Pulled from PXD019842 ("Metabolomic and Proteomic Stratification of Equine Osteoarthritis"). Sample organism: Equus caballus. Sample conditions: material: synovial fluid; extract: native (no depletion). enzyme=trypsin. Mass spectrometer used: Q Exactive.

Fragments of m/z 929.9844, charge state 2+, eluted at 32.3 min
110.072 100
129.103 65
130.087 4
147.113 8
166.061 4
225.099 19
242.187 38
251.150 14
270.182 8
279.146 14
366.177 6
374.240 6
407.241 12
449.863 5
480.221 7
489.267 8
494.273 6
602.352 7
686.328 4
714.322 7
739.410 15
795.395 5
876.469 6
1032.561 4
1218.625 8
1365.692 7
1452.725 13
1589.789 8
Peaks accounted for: H immonium = 110.072, a1 = 129.103, a2 = 242.187, int HS = 225.099, y6 = 739.410, int LH = 251.150, y13 = 1452.725, b3 = 407.241, y1 = 147.113, y11 = 1218.625, b2 = 270.182, y14 = 1589.789, y4 = 489.267, y5 = 602.352, int HLDN = 480.221, y12 = 1365.692, y3 = 374.240, int HLD = 366.177, y7 = 876.469, b4 = 494.273, y14++ = 795.395, y9 = 1032.561, y1-NH3 = 130.087
Candidate sequences:
1. (+57.02)-VLHSFGEGVHHLDNLK (70%)
Precursor neutral mass: 1857.954 Da